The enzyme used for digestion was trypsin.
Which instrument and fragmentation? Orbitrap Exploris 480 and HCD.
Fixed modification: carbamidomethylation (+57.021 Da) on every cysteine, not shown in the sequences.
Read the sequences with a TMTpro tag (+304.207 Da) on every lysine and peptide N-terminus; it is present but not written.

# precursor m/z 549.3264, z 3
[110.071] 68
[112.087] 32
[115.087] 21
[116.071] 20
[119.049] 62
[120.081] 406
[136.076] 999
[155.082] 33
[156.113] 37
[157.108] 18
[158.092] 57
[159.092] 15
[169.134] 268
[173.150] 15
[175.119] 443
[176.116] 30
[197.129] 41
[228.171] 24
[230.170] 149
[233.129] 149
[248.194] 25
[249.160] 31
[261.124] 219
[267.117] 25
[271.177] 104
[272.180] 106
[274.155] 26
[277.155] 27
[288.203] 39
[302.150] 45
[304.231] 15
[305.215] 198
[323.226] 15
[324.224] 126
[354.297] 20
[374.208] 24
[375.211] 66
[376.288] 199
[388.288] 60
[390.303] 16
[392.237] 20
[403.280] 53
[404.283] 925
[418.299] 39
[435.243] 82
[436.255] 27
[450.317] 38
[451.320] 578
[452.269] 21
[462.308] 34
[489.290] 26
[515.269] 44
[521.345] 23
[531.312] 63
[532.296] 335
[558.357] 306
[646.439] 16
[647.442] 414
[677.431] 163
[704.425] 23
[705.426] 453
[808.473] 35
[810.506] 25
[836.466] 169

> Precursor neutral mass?
Neutral mass = 3 × (m/z − 1.00728) = 1644.957 Da.

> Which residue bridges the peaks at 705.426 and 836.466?
Gap 131.040: methionine (M), residue mass 131.040.

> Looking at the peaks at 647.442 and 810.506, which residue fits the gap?
The separation is 163.064, consistent with tyrosine (Y) at residue mass 163.063.

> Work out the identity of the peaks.
451.320 [y1 +K], 647.442 [y3 +PV], 324.224 [y3++], 810.506 [y4 +Y], 404.283 [b1 +V], 558.357 [b3 +PG], 705.426 [b4 +F], 836.466 [b5 +M], 376.288 [a1], 677.431 [a4], 808.473 [a5], 155.082 [int PG], 169.134 [int PV-CO], 197.129 [int PV], 233.129 [int YP-CO], 261.124 [int YP], 302.150 [int PGF], 120.081 [immonium F], 136.076 [immonium Y], 305.215 [whole tag]

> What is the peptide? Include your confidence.
VPGFMYPVK
Assignment confidence: 95%

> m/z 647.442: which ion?
The ion observed at m/z 647.442 is y3. It represents the last 3 residues (PVK), charge 1+.